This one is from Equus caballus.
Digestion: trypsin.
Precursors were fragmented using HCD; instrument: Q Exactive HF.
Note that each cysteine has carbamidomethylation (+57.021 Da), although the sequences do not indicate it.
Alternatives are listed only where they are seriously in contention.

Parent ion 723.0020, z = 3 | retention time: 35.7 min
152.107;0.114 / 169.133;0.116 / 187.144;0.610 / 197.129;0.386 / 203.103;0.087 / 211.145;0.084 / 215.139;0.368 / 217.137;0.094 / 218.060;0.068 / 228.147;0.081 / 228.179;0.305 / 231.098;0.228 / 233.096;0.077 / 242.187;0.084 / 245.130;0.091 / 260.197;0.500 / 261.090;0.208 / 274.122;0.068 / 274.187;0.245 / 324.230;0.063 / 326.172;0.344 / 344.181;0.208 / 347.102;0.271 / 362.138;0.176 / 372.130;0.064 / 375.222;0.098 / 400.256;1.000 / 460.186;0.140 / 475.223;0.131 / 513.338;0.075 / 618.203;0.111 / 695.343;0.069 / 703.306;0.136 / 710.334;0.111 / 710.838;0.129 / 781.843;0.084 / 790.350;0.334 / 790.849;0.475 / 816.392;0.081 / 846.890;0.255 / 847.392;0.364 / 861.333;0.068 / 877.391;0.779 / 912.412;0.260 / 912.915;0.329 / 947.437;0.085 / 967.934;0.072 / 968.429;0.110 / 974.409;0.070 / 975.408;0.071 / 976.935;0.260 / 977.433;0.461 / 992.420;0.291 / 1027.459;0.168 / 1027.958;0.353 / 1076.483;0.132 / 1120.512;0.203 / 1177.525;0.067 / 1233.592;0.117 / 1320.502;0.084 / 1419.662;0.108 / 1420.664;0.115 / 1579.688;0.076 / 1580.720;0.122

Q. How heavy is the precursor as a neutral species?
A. (m/z − 1.00728) × 3 = 2165.984 Da.

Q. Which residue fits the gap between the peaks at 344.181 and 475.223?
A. Spacing 131.042 -> methionine (M), residue mass 131.040.

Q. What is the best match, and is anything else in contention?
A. LTEMICGELKDPCNMDLK (99%)

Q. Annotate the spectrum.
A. 187.144 a2 | 197.129 b2-H2O | 203.103 int TE-CO | 215.139 b2 | 217.137 int MI-CO | 218.060 int CG | 231.098 int TE | 233.096 int EM-CO | 242.187 y2-H2O | 245.130 int MI | 260.197 y2 | 261.090 int EM | 274.122 int IC | 326.172 b3-H2O | 344.181 b3 | 347.102 int CGE | 362.138 int TEM | 375.222 y3 | 460.186 int ICGE | 475.223 b4 | 618.203 int PCNMD | 710.334 y12++ | 710.838 y12++ isotope | 781.843 y13-NH3++ | 790.350 y13++ | 790.849 y13++ isotope | 846.890 y14++ | 847.392 y14++ isotope | 877.391 y7 | 912.412 y15++ | 912.915 y15++ isotope | 967.934 y16-H2O++ | 968.429 y16-NH3++ | 974.409 y8-H2O | 975.408 y8-H2O isotope | 976.935 y16++ | 977.433 y16++ isotope | 992.420 y8 | 1027.459 y17++ | 1027.958 y17++ isotope | 1120.512 y9 | 1233.592 y10 | 1419.662 y12 | 1420.664 y12 isotope | 1579.688 y13

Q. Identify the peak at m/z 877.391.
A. The ion at m/z 877.391 is y7, corresponding to the last 7 residues (PCNMDLK), charge 1+.

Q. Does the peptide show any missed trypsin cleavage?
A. The sequence shows 1: after K10.

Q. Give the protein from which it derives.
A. Serine peptidase inhibitor, Kunitz type 4 (SPINT4, A0A5F5PRM3), residues 29 to 46.